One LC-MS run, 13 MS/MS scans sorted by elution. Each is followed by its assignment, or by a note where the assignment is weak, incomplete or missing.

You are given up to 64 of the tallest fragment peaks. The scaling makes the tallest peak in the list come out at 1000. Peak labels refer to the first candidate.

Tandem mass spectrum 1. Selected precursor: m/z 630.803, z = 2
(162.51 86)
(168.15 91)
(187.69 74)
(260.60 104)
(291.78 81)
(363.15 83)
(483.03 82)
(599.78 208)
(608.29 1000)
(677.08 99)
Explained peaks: none
Match: no confident match

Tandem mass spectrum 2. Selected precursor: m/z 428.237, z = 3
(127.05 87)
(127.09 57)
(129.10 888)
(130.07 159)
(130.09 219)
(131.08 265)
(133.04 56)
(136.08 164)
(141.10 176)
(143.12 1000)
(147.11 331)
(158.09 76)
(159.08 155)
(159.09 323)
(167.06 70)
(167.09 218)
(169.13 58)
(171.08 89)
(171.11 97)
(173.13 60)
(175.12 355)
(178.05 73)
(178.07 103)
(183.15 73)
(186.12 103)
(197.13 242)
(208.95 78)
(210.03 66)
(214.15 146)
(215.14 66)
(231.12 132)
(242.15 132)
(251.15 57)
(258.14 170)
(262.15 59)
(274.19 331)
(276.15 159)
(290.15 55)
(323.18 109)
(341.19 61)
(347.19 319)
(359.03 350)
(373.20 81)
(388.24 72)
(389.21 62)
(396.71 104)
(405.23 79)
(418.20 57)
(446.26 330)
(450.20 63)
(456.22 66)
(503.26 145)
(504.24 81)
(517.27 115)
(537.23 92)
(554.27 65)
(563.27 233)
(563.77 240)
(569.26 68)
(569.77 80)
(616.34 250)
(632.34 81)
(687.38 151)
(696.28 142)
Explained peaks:
- y1 +K, 147.11
- y2 +E, 276.15
- y3 +A, 347.19
- y4 +V, 446.26
- y5 +W, 632.34
- b2 +KH(cam), 323.18
- y1-H2O, 129.10
- y1-NH3, 130.09
- y2-H2O, 258.14
- imm(W), 159.09
Match: KH(cam)INTWVAEK (prob. 25%) / (cam)-KHINTWVAEK (prob. 25%) / K(cam)HINTWVAEK (prob. 25%) / anything else (prob. 25%)

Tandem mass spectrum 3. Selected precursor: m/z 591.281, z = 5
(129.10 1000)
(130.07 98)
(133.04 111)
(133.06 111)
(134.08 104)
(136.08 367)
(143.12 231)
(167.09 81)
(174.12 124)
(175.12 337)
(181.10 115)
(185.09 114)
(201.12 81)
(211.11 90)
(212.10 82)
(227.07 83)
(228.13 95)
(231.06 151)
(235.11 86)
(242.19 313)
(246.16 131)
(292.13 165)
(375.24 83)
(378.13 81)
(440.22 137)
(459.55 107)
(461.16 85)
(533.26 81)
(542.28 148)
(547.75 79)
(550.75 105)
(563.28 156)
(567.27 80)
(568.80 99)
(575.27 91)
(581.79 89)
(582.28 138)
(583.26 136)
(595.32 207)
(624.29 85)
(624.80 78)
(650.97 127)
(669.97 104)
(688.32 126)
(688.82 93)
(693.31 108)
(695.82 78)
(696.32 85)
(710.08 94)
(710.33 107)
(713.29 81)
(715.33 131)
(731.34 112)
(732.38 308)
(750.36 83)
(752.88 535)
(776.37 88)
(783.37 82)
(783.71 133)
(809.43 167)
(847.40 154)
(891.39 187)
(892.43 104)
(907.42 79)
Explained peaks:
- y1 +R, 175.12
- y3 +IS, 375.24
- y5 +GY, 595.32
- y6 +H, 732.38
- y7 +D, 847.40
- y11++, 688.32
- y18+++, 750.36
- y19+++ +V, 783.37
- b2 +VQ, 228.13
- b2-NH3, 211.11
- internal DDF, 378.13
- imm(Y), 136.08
- y19+++ isotope, 783.71
Match: VQDDFVEIHGK(cm)HNERQDDHGYISR (prob. 30%) / anything else (prob. 70%)

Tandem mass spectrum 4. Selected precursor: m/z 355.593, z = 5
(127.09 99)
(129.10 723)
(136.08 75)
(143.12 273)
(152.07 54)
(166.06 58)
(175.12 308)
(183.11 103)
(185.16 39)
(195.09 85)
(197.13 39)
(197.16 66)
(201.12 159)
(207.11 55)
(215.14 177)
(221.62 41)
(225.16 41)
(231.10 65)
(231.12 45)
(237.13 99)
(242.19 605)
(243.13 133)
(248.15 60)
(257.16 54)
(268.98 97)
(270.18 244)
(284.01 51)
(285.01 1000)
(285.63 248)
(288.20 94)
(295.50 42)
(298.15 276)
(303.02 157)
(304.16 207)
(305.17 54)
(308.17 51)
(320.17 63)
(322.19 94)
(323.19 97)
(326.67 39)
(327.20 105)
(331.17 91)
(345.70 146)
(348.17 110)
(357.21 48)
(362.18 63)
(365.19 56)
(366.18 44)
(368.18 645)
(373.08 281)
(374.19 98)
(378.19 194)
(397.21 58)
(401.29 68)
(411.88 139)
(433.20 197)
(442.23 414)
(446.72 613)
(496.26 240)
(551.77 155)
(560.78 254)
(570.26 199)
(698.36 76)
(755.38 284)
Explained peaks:
- y1 +R, 175.12
- y2 +E, 304.16
- y3 +E, 433.20
- y4 +H, 570.26
- y4++, 285.63
- y5 +K, 698.36
- y6 +G, 755.38
- y6++, 378.19
- y7++ +H, 446.72
- y7+++, 298.15
- y8++ +V, 496.26
- y8+++, 331.17
- y9++ +E, 560.78
- y9+++, 374.19
- y10+++ +I, 411.88
- b2 +(cam)-VL, 270.18
- b3 +G, 327.20
- b4 +D, 442.23
- y9-H2O++, 551.77
- a1, 129.10
- a2, 242.19
- internal HG, 195.09
- internal IE-CO, 215.14
- internal VH, 237.13
- internal IE, 243.13
- internal EVH-H2O, 348.17
- internal EVH, 366.18
Match: (cam)-VLGDVIEVHGKHEER (prob. 70%) / anything else (prob. 30%)

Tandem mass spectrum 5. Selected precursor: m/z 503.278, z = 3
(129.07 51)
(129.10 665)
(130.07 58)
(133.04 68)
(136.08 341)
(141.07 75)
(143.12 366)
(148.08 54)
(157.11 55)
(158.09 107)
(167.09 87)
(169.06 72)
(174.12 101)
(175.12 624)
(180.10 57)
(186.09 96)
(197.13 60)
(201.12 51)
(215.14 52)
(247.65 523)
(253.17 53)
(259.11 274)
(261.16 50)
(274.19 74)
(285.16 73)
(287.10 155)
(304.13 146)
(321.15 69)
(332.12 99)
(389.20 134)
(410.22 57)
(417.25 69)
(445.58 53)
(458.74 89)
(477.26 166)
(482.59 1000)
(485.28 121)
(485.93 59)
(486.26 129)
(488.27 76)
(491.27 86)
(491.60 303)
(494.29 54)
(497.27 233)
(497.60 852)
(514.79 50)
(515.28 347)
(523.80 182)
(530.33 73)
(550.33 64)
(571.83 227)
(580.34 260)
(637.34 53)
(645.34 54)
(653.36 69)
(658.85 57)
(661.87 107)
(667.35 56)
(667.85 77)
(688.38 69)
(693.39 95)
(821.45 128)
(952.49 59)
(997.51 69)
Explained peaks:
- y1 +R, 175.12
- y3++ +YR, 247.65
- y6++ +PGE, 389.20
- y8++ +LR, 523.80
- y9++ +L, 580.34
- y10++ +Y, 661.87
- b1 +(cam)-Q, 186.09
- b10++, 667.35
- y1-H2O, 157.11
- y3-NH3, 477.26
- y7-NH3++, 458.74
- y8-H2O++, 514.79
- y8-NH3++, 515.28
- y9-NH3++, 571.83
- y10-NH3++, 653.36
- b2-NH3, 332.12
- b8-NH3, 997.51
- a1, 158.09
- a2, 321.15
- precursor-H2O+++, 497.27
- precursor-NH3+++, 497.60
- imm(Y), 136.08
- b10++ isotope, 667.85
Match: (cam)-QYLLRPGEYRR (prob. 60%) / anything else (prob. 40%)

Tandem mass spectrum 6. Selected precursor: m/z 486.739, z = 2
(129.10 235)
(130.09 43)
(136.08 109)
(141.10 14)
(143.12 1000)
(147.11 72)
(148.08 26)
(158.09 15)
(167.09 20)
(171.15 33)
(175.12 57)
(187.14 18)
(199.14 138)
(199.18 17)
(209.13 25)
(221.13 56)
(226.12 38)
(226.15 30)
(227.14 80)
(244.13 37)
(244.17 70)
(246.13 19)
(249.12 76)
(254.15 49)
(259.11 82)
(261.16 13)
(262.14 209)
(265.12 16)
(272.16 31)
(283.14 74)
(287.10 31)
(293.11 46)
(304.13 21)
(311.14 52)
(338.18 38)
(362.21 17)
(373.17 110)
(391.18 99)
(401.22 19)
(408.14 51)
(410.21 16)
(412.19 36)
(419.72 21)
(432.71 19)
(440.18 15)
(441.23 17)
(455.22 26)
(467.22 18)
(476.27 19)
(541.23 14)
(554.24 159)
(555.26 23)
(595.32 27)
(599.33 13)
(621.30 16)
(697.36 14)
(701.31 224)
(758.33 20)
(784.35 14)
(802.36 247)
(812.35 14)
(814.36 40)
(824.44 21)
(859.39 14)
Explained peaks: none
Match: none found

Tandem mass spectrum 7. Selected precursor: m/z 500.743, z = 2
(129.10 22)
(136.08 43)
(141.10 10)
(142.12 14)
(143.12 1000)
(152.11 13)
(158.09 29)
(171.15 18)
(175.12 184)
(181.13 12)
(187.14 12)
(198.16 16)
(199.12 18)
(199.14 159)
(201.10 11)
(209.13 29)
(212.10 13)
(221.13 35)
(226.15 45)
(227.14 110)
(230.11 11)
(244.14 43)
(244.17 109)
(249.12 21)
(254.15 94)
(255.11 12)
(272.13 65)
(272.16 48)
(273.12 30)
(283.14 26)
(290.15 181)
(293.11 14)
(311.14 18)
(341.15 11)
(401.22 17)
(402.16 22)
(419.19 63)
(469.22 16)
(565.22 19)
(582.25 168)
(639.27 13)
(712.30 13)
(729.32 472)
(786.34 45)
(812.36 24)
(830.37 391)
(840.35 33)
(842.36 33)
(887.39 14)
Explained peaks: none
Match: unidentified

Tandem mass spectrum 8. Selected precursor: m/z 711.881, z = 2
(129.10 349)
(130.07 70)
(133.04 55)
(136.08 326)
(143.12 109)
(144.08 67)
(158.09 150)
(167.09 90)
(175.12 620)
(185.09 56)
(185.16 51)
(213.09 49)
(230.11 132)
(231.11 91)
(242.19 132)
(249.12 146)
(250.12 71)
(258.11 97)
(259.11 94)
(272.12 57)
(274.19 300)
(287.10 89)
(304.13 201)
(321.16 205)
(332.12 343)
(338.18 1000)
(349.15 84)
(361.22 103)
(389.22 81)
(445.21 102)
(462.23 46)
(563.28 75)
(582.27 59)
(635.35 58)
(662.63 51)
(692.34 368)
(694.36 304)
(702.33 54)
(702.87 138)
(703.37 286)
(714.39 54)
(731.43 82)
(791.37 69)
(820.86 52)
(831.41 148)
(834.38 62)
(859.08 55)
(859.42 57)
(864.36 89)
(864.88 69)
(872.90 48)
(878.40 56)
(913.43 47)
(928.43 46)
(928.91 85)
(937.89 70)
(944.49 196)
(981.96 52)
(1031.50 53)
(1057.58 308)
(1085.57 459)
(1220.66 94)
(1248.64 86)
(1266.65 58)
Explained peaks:
- y1 +R, 175.12
- y2 +Y, 338.18
- y5 +PQE, 692.34
- b2 +(cam)-QY, 349.15
- b3 +L, 462.23
- b8, 1085.57
- b9 +Y, 1248.64
- y6-NH3, 831.41
- y7-NH3, 944.49
- y8-NH3, 1057.58
- b2-NH3, 332.12
- b3-NH3, 445.21
- b5-NH3, 714.39
- a1, 158.09
- a2, 321.16
- precursor-H2O++, 702.87
- precursor-NH3++, 703.37
- internal QE-CO, 230.11
- internal QE, 258.11
- imm(Y), 136.08
Match: (cam)-QYLLRPQEYR (prob. 65%) / anything else (prob. 35%)

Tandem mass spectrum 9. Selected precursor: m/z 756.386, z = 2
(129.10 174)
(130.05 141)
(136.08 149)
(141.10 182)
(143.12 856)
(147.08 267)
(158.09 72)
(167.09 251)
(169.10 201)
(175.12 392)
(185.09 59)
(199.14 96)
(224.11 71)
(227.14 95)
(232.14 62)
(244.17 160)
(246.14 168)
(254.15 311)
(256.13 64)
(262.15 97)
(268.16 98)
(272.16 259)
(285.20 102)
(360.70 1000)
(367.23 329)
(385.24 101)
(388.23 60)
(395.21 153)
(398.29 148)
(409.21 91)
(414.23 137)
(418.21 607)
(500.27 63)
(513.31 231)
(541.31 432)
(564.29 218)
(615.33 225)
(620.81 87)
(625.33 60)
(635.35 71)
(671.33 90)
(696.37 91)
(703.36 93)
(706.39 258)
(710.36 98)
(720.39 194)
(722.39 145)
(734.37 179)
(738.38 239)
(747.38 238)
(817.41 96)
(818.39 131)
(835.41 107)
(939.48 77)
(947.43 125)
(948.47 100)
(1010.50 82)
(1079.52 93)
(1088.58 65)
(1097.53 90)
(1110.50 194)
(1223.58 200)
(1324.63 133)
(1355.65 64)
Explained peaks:
- y1 +R, 175.12
- y2 +G, 232.14
- y5 +GFQ, 564.29
- y6 +R, 720.39
- y6++, 360.70
- y7 +D, 835.41
- y7++, 418.21
- y10++ +LYE, 620.81
- y11++ +T, 671.33
- b2 +(cam)-IT, 272.16
- b3 +L, 385.24
- y1-NH3, 158.09
- y6-NH3, 703.36
- y7-H2O, 817.41
- y7-NH3, 818.39
- y7-H2O++, 409.21
- y8-NH3, 947.43
- y9-NH3, 1110.50
- y10-NH3, 1223.58
- y11-NH3, 1324.63
- b2-H2O, 254.15
- b3-H2O, 367.23
- a1, 143.12
- a2, 244.17
- precursor-H2O++, 747.38
- imm(Y), 136.08
Match: (cam)-ITLYEDRGFQGR (prob. 85%) / anything else (prob. 15%)
Calculated monoisotopic mass: 1510.7528 Da
Bonds covered: 8 of 11
Species: Homo sapiens

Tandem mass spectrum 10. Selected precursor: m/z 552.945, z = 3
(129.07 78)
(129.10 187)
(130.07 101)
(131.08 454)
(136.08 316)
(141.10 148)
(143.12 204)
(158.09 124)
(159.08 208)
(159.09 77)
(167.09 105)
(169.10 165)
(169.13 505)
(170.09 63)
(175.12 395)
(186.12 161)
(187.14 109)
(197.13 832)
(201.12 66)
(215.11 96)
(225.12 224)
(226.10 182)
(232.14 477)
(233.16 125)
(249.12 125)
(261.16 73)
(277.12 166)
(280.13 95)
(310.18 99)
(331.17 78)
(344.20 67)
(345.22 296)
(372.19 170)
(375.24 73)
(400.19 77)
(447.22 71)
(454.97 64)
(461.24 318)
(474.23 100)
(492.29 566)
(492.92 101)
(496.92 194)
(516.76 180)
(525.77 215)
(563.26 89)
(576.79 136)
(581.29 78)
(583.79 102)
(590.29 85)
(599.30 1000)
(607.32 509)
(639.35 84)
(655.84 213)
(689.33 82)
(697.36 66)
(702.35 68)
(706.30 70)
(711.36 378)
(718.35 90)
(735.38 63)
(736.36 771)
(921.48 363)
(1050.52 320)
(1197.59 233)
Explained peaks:
- y5, 607.32
- y7 +GA, 735.38
- b9, 1050.52
- b9++, 525.77
- y1-H2O, 129.10
- y5-NH3, 590.29
- y6-NH3++, 331.17
- y7-NH3, 718.35
- b9-H2O++, 516.76
- a1, 143.12
Match: (cam)-LFEMTRSGAIDMTK (prob. 15%) / LFE(cam)MTRSGAIDMTK (prob. 15%) / anything else (prob. 70%)

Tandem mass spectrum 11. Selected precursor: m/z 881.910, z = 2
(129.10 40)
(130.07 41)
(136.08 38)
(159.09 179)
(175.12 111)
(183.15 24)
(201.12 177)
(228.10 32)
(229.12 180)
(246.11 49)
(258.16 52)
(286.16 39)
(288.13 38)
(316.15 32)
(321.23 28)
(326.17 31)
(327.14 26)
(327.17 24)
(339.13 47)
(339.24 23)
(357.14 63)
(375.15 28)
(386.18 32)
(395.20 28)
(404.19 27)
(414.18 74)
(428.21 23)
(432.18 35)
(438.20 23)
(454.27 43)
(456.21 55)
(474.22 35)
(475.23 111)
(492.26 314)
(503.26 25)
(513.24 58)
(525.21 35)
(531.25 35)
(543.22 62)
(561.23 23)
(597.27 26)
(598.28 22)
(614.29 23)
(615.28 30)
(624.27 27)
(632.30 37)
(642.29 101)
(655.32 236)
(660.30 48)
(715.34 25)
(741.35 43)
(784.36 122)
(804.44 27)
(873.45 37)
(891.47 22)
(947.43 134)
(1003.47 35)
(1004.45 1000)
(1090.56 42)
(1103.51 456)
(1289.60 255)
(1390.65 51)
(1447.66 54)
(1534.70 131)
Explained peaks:
- y1 +R, 175.12
- y3 +GY, 395.20
- y4 +P, 492.26
- y5 +Y, 655.32
- y6 +Q(deam), 784.36
- y7 +Y, 947.43
- y8 +G, 1004.45
- y9 +V, 1103.51
- y10 +W, 1289.60
- y11 +T, 1390.65
- y12 +G, 1447.66
- y13 +S, 1534.70
- b2 +VQ(deam), 229.12
- b3 +S, 316.15
- b5 +GT, 474.22
- b6 +W, 660.30
- y4-NH3, 475.23
- b5-H2O, 456.21
- b6-H2O, 642.29
- b7-H2O, 741.35
- a2, 201.12
- a6, 632.30
- internal SGT-H2O, 228.10
- internal SGT, 246.11
- internal WV-CO, 258.16
- internal WV, 286.16
- internal TW, 288.13
- internal Q(deam)SGT, 375.15
- imm(Y), 136.08
- imm(W), 159.09
Match: VQ(deam)SGTWVGYQ(deam)YPGYR (prob. 98%)
Calculated monoisotopic mass: 1761.7999 Da
Bonds covered: 12 of 14
Species: Homo sapiens

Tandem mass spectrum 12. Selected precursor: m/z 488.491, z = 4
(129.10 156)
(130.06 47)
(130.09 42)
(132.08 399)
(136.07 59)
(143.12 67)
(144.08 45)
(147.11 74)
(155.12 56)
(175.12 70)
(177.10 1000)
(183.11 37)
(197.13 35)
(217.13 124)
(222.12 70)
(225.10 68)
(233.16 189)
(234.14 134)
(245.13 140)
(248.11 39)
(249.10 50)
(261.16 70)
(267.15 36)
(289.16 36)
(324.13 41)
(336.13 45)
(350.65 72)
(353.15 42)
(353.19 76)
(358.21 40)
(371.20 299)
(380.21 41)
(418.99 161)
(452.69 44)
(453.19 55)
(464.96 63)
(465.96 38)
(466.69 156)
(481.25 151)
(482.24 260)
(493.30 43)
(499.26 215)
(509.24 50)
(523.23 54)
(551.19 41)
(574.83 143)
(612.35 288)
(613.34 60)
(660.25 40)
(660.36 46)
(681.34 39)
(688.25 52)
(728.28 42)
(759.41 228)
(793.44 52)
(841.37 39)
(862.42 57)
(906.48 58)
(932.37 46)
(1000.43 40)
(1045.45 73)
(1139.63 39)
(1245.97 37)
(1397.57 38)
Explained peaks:
- y1 +K, 147.11
- y2 +S, 234.14
- y3 +H, 371.20
- y4 +Q, 499.26
- y5 +I, 612.35
- y6 +F, 759.41
- y6++, 380.21
- y7 +F, 906.48
- b4, 551.19
- b5 +H, 688.25
- b7 +PF, 932.37
- b7++, 466.69
- b8 +L, 1045.45
- b8++, 523.23
- y1-H2O, 129.10
- y1-NH3, 130.09
- y3-H2O, 353.19
- y4-H2O, 481.25
- y4-NH3, 482.24
- a1, 177.10
- a5, 660.25
- internal PF-CO, 217.13
- internal HS, 225.10
- internal FL-CO, 233.16
- internal PF, 245.13
- internal FL, 261.16
- internal ADH, 324.13
- internal QHS, 353.15
- internal PFL, 358.21
Match: (cam)-FC(cam)ADHPFLFFIQHSK (prob. 65%) / anything else (prob. 35%)

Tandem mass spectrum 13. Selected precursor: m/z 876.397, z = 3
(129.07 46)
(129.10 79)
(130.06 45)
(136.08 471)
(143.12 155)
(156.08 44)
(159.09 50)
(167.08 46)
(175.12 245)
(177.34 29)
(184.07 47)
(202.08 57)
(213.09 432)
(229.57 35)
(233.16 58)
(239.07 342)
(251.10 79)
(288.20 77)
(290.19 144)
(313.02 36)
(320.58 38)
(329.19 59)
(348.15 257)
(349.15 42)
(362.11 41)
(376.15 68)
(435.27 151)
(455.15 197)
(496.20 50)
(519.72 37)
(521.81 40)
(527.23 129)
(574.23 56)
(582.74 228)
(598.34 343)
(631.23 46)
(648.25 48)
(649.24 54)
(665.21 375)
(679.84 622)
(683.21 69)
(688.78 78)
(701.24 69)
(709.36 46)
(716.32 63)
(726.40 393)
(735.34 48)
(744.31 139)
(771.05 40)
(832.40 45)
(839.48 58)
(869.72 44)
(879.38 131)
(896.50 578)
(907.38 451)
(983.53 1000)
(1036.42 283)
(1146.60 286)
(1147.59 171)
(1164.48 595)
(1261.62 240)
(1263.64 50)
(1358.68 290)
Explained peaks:
- y1 +R, 175.12
- y2 +L, 288.20
- y3 +F, 435.27
- y4 +Y, 598.34
- y5 +Q, 726.40
- y6 +L, 839.48
- y7 +G, 896.50
- y8 +S, 983.53
- y9 +Y, 1146.60
- imm(Y), 136.08
- imm(W), 159.09
Match: DSGC(cam)WMLYEQPNYSGLQYFLR (prob. 90%)
Calculated monoisotopic mass: 2626.1621 Da
Bonds covered: 9 of 20
Species: Homo sapiens

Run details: Organism of origin: Homo sapiens. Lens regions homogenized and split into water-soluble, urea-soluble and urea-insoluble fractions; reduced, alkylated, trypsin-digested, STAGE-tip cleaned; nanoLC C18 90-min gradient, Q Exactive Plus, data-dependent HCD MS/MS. Recorded for this sample: material: lens fiber cells; extract: urea-insoluble fraction; lens region: outer nucleus. Protein digestion was performed with trypsin. The data were collected using HCD fragmentation.